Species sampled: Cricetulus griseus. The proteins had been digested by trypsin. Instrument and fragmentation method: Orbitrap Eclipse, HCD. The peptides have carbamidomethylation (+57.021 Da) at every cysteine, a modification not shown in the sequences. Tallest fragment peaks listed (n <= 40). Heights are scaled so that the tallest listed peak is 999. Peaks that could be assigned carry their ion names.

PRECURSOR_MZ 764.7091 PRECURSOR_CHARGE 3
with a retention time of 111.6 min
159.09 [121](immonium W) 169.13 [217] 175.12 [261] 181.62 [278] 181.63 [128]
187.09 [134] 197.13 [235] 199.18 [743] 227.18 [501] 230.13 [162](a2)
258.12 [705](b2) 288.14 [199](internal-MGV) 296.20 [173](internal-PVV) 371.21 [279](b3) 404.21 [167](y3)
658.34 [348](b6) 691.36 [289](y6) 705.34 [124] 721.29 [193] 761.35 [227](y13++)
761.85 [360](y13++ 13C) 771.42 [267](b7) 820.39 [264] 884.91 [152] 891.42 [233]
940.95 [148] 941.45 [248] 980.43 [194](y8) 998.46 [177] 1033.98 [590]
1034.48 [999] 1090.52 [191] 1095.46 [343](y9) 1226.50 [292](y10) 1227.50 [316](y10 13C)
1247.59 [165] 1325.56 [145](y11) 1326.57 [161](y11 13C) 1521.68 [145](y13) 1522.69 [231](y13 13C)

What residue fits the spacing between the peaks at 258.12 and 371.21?
The separation is 113.09, consistent with leucine or isoleucine (L/I) at residue mass 113.08.

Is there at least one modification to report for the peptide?
None to report.

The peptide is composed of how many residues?
20 residues.

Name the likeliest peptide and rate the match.
AWLMGVIPVVMDCESTVQEK
Est. probability: 99%

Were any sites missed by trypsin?
No missed sites.

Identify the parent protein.
Condensin-2 complex subunit D3 (Ncapd3, A0A9J7FXK2), residues 617 to 636; the same sequence is also encoded elsewhere (other genes: 2).